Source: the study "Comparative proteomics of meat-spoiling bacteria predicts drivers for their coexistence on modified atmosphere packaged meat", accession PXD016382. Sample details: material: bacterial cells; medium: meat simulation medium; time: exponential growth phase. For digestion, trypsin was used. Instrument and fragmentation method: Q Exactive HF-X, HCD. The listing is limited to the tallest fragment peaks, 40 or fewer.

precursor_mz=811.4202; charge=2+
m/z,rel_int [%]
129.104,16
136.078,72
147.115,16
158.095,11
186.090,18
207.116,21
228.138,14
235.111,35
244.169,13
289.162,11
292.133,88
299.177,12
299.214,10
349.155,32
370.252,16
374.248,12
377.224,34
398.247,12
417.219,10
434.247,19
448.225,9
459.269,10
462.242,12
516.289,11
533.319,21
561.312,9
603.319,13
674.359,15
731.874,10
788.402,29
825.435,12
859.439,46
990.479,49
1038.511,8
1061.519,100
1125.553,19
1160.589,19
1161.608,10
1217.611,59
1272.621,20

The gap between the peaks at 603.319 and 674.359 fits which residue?
Observed 71.040, residue mass 71.037, matched to alanine (A).

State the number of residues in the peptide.
Length: 16 residues.

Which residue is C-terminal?
Lysine (K).

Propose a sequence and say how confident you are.
YAGLGVAMANANDNIK
Est. probability: 90%

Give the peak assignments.
147.12,y1 +K
374.25,y3 +NI
603.32,y5 +ND
674.36,y6 +A
788.40,y7 +N
859.44,y8 +A
990.48,y9 +M
1061.52,y10 +A
1160.59,y11 +V
1217.61,y12 +G
235.11,b2 +YA
292.13,b3 +G
462.24,b5 +LG
561.31,b6 +V
129.10,y1-H2O
207.12,a2
434.25,a5
533.32,a6
158.10,internal-AN-CO
186.09,internal-AN
228.14,internal-NI
299.18,internal-AGLG
136.08,Y immonium

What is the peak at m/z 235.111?
m/z 235.111: b2, the first 2 residues (YA), charge 1+.